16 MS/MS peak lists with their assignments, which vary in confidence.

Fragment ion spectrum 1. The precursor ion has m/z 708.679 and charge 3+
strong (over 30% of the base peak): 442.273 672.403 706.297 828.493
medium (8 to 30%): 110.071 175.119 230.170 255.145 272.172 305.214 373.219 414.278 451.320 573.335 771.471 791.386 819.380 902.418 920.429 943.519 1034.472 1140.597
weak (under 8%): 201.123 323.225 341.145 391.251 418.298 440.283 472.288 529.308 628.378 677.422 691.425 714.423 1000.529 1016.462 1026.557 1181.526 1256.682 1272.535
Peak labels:
  175.12 y1+ +R
  272.17 y2+ +P
  373.22 y3+ +T
  472.29 y4+ +V
  573.34 y5+ +T
  672.40 y6+ +V
  771.47 y7+ +V
  828.49 y8+ +G
  943.52 y9+ +D
  442.27 b1+ +[+304.2071]-H
  706.30 b3+ +C[+45.9877]D
  819.38 b4+ +L
  920.43 b5+ +T
  1034.47 b6+ +N
  255.15 y2-NH3+
  1026.56 y10-CH4SO+
  1140.60 y11-CH4SO+
  902.42 b5-H2O+
  1016.46 b6-H2O+
  414.28 a1+
  791.39 a4+
  201.12 internal VT
  110.07 imm(H)
  305.21 cleaved tag
Top candidate: [+304.2071]-HC[+45.9877]DLTNM[+15.9949]DGVVTVTPR
Match probability: 0.90

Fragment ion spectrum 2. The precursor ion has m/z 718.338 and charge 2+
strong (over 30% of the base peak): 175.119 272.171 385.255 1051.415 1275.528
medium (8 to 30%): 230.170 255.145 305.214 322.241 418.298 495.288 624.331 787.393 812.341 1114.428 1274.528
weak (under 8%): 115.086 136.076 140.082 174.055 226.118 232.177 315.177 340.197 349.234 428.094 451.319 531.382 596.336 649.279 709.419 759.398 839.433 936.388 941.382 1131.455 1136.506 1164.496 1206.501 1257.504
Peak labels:
  175.12 y1+ +R
  272.17 y2+ +P
  385.26 y3+ +I
  649.28 y5+ +C[+45.9877]D
  812.34 y6+ +Y
  941.38 y7+ +E
  495.29 b1+ +[+304.2071]-W[+3.9949]
  624.33 b2+ +E
  787.39 b3+ +Y
  936.39 b4+ +C[+45.9877]
  1051.42 b5+ +D
  1164.50 b6+ +I
  255.15 y2-NH3+
  596.34 a2+
  759.40 a3+
  1136.51 a6+
  428.09 internal YC[+45.9877]D
  136.08 imm(Y)
  305.21 cleaved tag
Top candidate: [+304.2071]-W[+3.9949]EYC[+45.9877]DIPR
Match probability: 0.40

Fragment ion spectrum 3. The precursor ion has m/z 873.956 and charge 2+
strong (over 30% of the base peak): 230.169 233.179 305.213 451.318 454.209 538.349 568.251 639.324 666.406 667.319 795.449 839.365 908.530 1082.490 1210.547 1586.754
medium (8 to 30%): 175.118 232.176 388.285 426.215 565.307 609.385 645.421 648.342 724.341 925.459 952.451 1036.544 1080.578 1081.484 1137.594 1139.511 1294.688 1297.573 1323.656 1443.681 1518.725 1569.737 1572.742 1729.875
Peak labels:
  451.32 y1+ +K[+304.2071]
  538.35 y2+ +S
  609.39 y3+ +A
  666.41 y4+ +G
  795.45 y5+ +E
  908.53 y6+ +I
  1080.58 y8+ +GD
  454.21 b1+ +[+304.2071]-C[+45.9877]
  568.25 b2+ +N
  667.32 b3+ +V
  724.34 b4+ +G
  839.37 b5+ +D
  952.45 b6+ +I
  1081.48 b7+ +E
  426.22 a1+
  639.32 a3+
  305.21 cleaved tag
Top candidate: [+304.2071]-C[+45.9877]NVGDIEGASK[+304.2071]
Match probability: 0.90

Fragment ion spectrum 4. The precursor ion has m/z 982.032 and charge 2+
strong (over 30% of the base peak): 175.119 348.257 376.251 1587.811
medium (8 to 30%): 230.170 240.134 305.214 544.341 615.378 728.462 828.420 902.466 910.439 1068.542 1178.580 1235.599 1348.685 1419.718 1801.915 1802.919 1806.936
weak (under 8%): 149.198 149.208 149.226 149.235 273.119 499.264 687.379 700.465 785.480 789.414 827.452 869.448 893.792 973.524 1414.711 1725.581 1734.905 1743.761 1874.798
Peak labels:
  175.12 y1+ +R
  687.38 y6+
  902.47 y8+ +SQ
  1178.58 y10+ +P[Oxidation]Y
  1235.60 y11+ +G
  1348.69 y12+ +I
  1419.72 y13+ +A
  1587.81 y15+ +PA
  376.25 b1+ +[TMTpro]-A
  544.34 b3+ +PA
  615.38 b4+ +A
  728.46 b5+ +I
  785.48 b6+ +G
  273.12 y2-NH3+
  499.26 y4-H2O+
  348.26 a1+
  700.47 a5+
  973.52 p-NH3++
  240.13 internal PAA
  305.21 cleaved tag
Top candidate: [TMTpro]-APAAIGP[Oxidation]YSQAVQVDR
Match probability: 0.75

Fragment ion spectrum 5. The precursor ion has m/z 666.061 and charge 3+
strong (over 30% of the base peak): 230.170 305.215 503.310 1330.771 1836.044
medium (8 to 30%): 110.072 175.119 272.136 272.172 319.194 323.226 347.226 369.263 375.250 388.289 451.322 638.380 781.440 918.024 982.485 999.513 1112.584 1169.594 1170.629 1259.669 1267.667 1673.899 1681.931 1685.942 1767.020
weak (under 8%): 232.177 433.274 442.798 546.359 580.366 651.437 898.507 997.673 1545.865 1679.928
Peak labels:
  451.32 y1+ +K[TMTpro]
  580.37 y2+ +E
  781.44 y4+ +NS
  999.51 y5+ +W[Dioxidation]
  1259.67 y7+ +FI
  369.26 b1++ +[TMTpro]-K[TMTpro]
  442.80 b2++ +F
  997.67 b3+ +I
  1545.87 b7+
  982.49 y5-NH3+
  305.22 cleaved tag
Top candidate: [TMTpro]-K[TMTpro]FIW[Dioxidation]NSEK[TMTpro]
Match probability: 0.90
Bond coverage: 6 of 7; Residues whose order the peaks leave open: N5-S6

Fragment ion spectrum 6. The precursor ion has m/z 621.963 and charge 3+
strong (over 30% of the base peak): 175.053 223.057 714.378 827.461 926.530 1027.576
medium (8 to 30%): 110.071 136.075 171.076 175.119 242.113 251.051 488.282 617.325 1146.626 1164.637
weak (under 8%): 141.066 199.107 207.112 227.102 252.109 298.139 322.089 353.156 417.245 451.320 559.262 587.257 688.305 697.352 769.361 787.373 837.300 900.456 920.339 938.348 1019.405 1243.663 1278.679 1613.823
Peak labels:
  175.12 y1+ +R
  417.25 y3+ +LE
  488.28 y4+ +A
  617.33 y5+ +E
  714.38 y6+ +P
  827.46 y7+ +L
  926.53 y8+ +V
  1027.58 y9+ +T
  1164.64 y10+ +H
  1278.68 y11+ +N
  1613.82 y14+ +AYT
  251.05 b2+ +TC[+45.9877]
  322.09 b3+ +A
  837.30 b7+
  938.35 b8+ +T
  697.35 y6-NH3+
  1146.63 y10-H2O+
  920.34 b8-H2O+
  1019.41 b9-H2O+
  223.06 a2+
  199.11 internal PE-CO
  227.10 internal PE
  252.11 internal NH
  298.14 internal PEA
  353.16 internal TNH
  110.07 imm(H)
  136.08 imm(Y)
Top candidate: TC[+45.9877]AYTNHTVLPEALER
Match probability: 0.90

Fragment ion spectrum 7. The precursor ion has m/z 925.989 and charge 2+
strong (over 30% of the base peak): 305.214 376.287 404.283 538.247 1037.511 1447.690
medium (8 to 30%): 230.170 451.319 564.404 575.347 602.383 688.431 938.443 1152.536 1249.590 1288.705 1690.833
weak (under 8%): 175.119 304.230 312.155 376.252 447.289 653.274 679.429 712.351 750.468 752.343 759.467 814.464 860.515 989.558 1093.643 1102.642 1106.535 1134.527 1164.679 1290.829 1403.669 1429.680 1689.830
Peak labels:
  175.12 y1+ +R
  538.25 y4+ +LTC[+45.9877]
  653.27 y5+ +D
  752.34 y6+ +V
  938.44 y8+ +SV
  1037.51 y9+ +V
  1152.54 y10+ +N[+0.9840]
  1249.59 y11+ +P
  1447.69 y13+ +PT
  404.28 b1+ +[+304.2071]-V
  602.38 b3+ +PT
  814.46 b5+ +PN[+0.9840]
  1134.53 y10-H2O+
  1429.68 y13-H2O+
  376.29 a1+
  312.16 internal PN[+0.9840]V
  305.21 cleaved tag
Top candidate: [+304.2071]-VPTPN[+0.9840]VSVVDLTC[+45.9877]R
Match probability: 0.90

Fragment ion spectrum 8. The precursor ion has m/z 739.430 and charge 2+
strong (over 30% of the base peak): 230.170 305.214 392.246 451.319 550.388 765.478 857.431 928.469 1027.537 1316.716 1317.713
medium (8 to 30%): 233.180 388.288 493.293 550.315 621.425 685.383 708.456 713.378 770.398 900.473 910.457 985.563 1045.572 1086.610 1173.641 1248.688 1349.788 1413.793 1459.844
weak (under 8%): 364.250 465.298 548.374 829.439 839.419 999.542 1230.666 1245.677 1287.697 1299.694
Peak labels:
  451.32 y1+ +K[TMTpro]
  550.39 y2+ +V
  621.43 y3+ +A
  708.46 y4+ +S
  765.48 y5+ +G
  985.56 y7+ +GY
  1086.61 y8+ +T
  392.25 b1+ +[TMTpro]-S
  493.29 b2+ +T
  550.32 b3+ +G
  713.38 b4+ +Y
  770.40 b5+ +G
  857.43 b6+ +S
  928.47 b7+ +A
  1027.54 b8+ +V
  839.42 b6-H2O+
  910.46 b7-H2O+
  364.25 a1+
  465.30 a2+
  685.38 a4+
  829.44 a6+
  900.47 a7+
  999.54 a8+
  305.21 cleaved tag
Top candidate: [TMTpro]-STGYGSAVK[TMTpro]
Match probability: 0.99
Bond coverage: 8 of 8; Residues whose order the peaks leave open: none

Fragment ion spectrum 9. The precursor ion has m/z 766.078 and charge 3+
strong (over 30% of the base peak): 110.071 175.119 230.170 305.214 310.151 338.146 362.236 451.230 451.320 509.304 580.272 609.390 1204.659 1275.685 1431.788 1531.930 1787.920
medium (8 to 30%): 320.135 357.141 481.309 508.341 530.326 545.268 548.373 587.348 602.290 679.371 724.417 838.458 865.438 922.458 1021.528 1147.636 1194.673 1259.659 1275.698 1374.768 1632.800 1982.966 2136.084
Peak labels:
  175.12 y1+ +R
  545.27 y5+
  602.29 y6+ +G
  1147.64 y8+ +P[Oxidation]K[TMTpro]
  1204.66 y9+ +G
  1275.70 y10+ +A
  1374.77 y11+ +V
  1431.79 y12+ +G
  1787.92 y16+
  362.24 b1+ +[TMTpro]-G
  509.30 b2+ +F
  679.37 b4+ +P[Oxidation]G
  865.44 b6+ +AD
  922.46 b7+ +G
  1021.53 b8+ +V
  481.31 a2+
  357.14 internal P[Oxidation]GAD
  305.21 cleaved tag
Top candidate: [TMTpro]-GFP[Oxidation]GADGVAGP[Oxidation]K[TMTpro]GPSGER
Match probability: 0.75

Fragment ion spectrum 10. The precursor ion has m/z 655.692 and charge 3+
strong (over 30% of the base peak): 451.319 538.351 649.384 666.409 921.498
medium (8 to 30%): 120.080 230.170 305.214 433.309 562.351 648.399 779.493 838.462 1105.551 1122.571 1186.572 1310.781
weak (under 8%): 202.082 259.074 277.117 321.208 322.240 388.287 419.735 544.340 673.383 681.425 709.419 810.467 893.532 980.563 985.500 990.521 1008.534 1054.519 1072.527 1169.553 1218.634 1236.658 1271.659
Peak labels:
  451.32 y1+ +K[TMTpro]
  538.35 y2+ +S
  666.41 y3+ +Q
  779.49 y4+ +L
  893.53 y5+ +N
  980.56 y6+ +S
  433.31 b1+ +[TMTpro]-K
  562.35 b2+ +E
  709.42 b3+ +F
  838.46 b4+ +E
  419.74 b4++
  985.50 b5+ +M[Oxidation]
  1072.53 b6+ +S
  1186.57 b7+ +N
  648.40 y3-H2O+
  649.38 y3-NH3+
  544.34 b2-H2O+
  921.50 b5-CH4SO+
  1008.53 b6-CH4SO+
  1054.52 b6-H2O+
  1122.57 b7-CH4SO+
  1169.55 b7-NH3+
  681.43 a3+
  810.47 a4+
  202.08 internal SN
  277.12 internal EF
  120.08 imm(F)
  305.21 cleaved tag
Top candidate: [TMTpro]-KEFEM[Oxidation]SNLQSK[TMTpro]
Match probability: 0.65
Lower-ranked matches: K[TMTpro]EFEM[Oxidation]SNLQSK[TMTpro], 0.30
The site of the modification is ambiguous.

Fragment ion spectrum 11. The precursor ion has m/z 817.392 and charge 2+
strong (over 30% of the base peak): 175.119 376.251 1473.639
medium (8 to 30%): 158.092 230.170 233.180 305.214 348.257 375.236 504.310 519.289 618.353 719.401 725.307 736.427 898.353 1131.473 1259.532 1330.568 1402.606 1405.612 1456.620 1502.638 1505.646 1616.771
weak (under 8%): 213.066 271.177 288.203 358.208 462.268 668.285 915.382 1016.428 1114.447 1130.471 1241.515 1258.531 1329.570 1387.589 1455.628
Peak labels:
  175.12 y1+ +R
  288.20 y2+ +L
  375.24 y3+ +S
  462.27 y4+ +S
  519.29 y5+ +G
  668.29 y6+ +C[+45.9877]
  725.31 y7+ +G
  915.38 y8+ +W[+3.9949]
  1016.43 y9+ +T
  1130.47 y10+ +N
  1258.53 y11+ +Q
  376.25 b1+ +[+304.2071]-A
  504.31 b2+ +Q
  618.35 b3+ +N
  719.40 b4+ +T
  158.09 y1-NH3+
  271.18 y2-NH3+
  358.21 y3-NH3+
  898.35 y8-NH3+
  348.26 a1+
  305.21 cleaved tag
Top candidate: [+304.2071]-AQNTW[+3.9949]GC[+45.9877]GSSLR
Match probability: 0.40

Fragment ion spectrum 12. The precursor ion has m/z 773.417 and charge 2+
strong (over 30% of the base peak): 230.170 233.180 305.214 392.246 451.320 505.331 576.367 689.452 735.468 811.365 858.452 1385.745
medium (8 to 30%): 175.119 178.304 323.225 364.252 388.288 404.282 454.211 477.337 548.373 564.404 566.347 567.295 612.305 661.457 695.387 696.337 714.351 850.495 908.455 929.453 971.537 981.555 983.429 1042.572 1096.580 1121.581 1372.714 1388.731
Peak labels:
  451.32 y1+ +K[+304.2071]
  564.40 y2+ +L
  735.47 y4+ +GN
  850.50 y5+ +N[+0.9840]
  454.21 b1+ +[+304.2071]-C[+45.9877]
  567.30 b2+ +L
  696.34 b3+ +E
  811.37 b4+ +N[+0.9840]
  305.21 cleaved tag
Top candidate: [+304.2071]-C[+45.9877]LEN[+0.9840]GNLK[+304.2071]
Match probability: 0.90

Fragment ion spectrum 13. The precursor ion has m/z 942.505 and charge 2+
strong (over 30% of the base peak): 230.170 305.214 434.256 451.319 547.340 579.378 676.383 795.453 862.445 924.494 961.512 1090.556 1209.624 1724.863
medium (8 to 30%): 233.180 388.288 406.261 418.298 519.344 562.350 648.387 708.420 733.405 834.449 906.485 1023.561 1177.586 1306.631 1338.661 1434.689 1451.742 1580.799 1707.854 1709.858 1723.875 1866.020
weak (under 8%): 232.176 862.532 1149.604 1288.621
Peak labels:
  451.32 y1+ +K[TMTpro]
  579.38 y2+ +Q
  708.42 y3+ +E
  795.45 y4+ +S
  924.49 y5+ +E
  418.30 b1+ +[TMTpro]-L
  547.34 b2+ +E
  676.38 b3+ +E
  862.45 b5+ +EG
  562.35 y2-NH3+
  906.49 y5-H2O+
  519.34 a2+
  648.39 a3+
  834.45 a5+
  305.21 cleaved tag
Top candidate: [TMTpro]-LEEEGPESEQK[TMTpro] isolated at M+1
Match probability: 0.98
Bond coverage: 9 of 10; Residues whose order the peaks leave open: E4-G5

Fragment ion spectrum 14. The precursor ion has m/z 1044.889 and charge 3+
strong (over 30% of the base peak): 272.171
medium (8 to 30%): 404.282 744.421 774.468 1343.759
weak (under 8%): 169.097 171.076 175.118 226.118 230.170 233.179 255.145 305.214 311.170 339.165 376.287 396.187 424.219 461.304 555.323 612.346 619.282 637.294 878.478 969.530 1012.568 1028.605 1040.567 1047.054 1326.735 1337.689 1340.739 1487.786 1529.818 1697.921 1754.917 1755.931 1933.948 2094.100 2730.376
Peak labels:
  175.12 y1+ +R
  555.32 y5+
  612.35 y6+ +G
  1343.76 y10+
  1529.82 y12+ +GE
  1697.92 y14+ +PA
  1047.05 y19++
  404.28 b1+ +[TMTpro]-V
  461.30 b2+ +G
  744.42 b5+ +P[Oxidation]P[Oxidation]G
  969.53 b8+ +PAG
  1040.57 b9+ +A
  1326.74 y10-NH3+
  376.29 a1+
  1012.57 a9+
  226.12 internal GPA
  339.17 internal P[Oxidation]GPA
  396.19 internal P[Oxidation]GPAG
  305.21 cleaved tag
Top candidate: [TMTpro]-VGP[Oxidation]P[Oxidation]GPAGAP[Oxidation]GPAGPAGEP[Oxidation]GK[TMTpro]EGPP[Oxidation]GLR
Match probability: 0.35

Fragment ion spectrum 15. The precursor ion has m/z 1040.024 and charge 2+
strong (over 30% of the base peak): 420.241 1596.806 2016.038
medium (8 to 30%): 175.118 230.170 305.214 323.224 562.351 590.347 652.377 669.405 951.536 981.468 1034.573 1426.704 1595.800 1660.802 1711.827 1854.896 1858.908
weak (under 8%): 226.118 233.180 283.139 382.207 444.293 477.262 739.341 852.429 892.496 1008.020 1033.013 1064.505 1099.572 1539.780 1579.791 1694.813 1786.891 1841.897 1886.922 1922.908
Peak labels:
  175.12 y1+ +R
  444.29 y4+ +GVL
  669.41 y6+ +PQ
  951.54 y9+ +GPQ
  420.24 b1+ +[+304.2071]-N[+0.9840]
  477.26 b2+ +G
  590.35 b3+ +I
  739.34 b4+ +C[+45.9877]
  852.43 b5+ +L
  981.47 b6+ +E
  652.38 y6-NH3+
  1034.57 y10-CH4SO+
  1595.80 y15-CH4SO+
  1064.51 b7-CH4SO+
  1886.92 b15-H2O+
  562.35 a3+
  1008.02 p-CH4SO++
  283.14 internal GPQ
  382.21 internal PQGV
  305.21 cleaved tag
Top candidate: [+304.2071]-N[+0.9840]GIC[+45.9877]LEM[+15.9949]GPQPQGVLR
Match probability: 0.90

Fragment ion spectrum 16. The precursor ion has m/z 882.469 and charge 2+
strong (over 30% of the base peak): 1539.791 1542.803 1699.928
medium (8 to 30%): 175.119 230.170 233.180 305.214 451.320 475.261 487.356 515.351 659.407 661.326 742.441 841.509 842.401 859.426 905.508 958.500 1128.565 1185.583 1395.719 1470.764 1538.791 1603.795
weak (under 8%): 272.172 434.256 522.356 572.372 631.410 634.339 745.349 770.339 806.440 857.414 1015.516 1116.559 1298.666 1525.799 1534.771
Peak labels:
  175.12 y1+ +R
  475.26 y4+ +TQA
  661.33 y6+ +GE
  859.43 y8+ +PT
  958.50 y9+ +V
  515.35 b2+ +[TMTpro]-PL
  572.37 b3+ +G
  659.41 b4+ +S
  806.44 b5+ +M[Oxidation]
  905.51 b6+ +V
  745.35 y7-NH3+
  842.40 y8-NH3+
  1128.57 y11-CH4SO+
  1185.58 y12-CH4SO+
  1298.67 y13-CH4SO+
  742.44 b5-CH4SO+
  841.51 b6-CH4SO+
  487.36 a2+
  631.41 a4+
  305.21 cleaved tag
Top candidate: [TMTpro]-PLGSM[Oxidation]VPTGETQAR
Match probability: 0.99
Bond coverage: 8 of 13; Residues whose order the peaks leave open: P1-L2, P7-T8, G9-E10, T11-A13

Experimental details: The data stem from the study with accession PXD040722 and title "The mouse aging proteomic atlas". The sample originates from Mus musculus. Digestion enzyme: trypsin. Measurements were performed with Orbitrap Fusion Lumos as the instrument.